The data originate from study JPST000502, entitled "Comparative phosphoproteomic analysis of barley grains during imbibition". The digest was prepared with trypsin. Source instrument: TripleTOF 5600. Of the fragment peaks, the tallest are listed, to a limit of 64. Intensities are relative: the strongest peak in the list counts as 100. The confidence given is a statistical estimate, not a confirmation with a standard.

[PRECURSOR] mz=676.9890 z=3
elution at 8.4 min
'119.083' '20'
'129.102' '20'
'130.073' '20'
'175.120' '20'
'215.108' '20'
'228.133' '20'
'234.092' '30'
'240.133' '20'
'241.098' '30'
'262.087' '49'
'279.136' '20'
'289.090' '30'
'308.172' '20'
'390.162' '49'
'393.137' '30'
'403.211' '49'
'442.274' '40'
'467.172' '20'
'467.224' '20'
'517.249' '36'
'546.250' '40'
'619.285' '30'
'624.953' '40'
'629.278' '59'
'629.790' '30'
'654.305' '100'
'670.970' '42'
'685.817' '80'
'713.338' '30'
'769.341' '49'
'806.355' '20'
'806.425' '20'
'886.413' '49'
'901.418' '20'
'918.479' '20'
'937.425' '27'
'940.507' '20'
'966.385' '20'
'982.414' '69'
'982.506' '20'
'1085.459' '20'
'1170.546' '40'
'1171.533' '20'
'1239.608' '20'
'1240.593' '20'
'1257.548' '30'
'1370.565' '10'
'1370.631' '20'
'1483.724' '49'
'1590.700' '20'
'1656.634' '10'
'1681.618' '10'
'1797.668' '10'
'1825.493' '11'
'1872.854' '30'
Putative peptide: GVTC[+57.0215]QLISSTNVDHNNGGR
Assignment confidence: firm, 99%
Chemical formula: C80H133N29O31S
Calculated monoisotopic mass: 2027.9443 Da
Precursor mass error: +0.4 ppm
Share of listed intensity explained: 42%
Bonds covered: 11 of 18
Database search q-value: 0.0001
Observed mass: 2027.945 Da
Annotation:
'119.083' '20' (unassigned)
'129.102' '20' (a2)
'130.073' '20' (unassigned)
'175.120' '20' (y1)
'215.108' '20' (unassigned)
'228.133' '20' (unassigned)
'234.092' '30' (unassigned)
'240.133' '20' (b3-H2O)
'241.098' '30' (unassigned)
'262.087' '49' (unassigned)
'279.136' '20' (unassigned)
'289.090' '30' (unassigned)
'308.172' '20' (unassigned)
'390.162' '49' (internal-SSTN)
'393.137' '30' (unassigned)
'403.211' '49' (y4)
'442.274' '40' (unassigned)
'467.172' '20' (unassigned)
'467.224' '20' (unassigned)
'517.249' '36' (y5)
'546.250' '40' (unassigned)
'619.285' '30' (unassigned)
'624.953' '40' (unassigned)
'629.278' '59' (y12^2)
'629.790' '30' (unassigned)
'654.305' '100' (y6)
'670.970' '42' (unassigned)
'685.817' '80' (y13^2)
'713.338' '30' (unassigned)
'769.341' '49' (y7)
'806.355' '20' (unassigned)
'806.425' '20' (unassigned)
'886.413' '49' (y16^2)
'901.418' '20' (unassigned)
'918.479' '20' (unassigned)
'937.425' '27' (unassigned)
'940.507' '20' (unassigned)
'966.385' '20' (unassigned)
'982.414' '69' (unassigned)
'982.506' '20' (unassigned)
'1085.459' '20' (unassigned)
'1170.546' '40' (y11)
'1171.533' '20' (unassigned)
'1239.608' '20' (unassigned)
'1240.593' '20' (unassigned)
'1257.548' '30' (y12)
'1370.565' '10' (unassigned)
'1370.631' '20' (y13)
'1483.724' '49' (y14)
'1590.700' '20' (unassigned)
'1656.634' '10' (unassigned)
'1681.618' '10' (unassigned)
'1797.668' '10' (unassigned)
'1825.493' '11' (unassigned)
'1872.854' '30' (y17)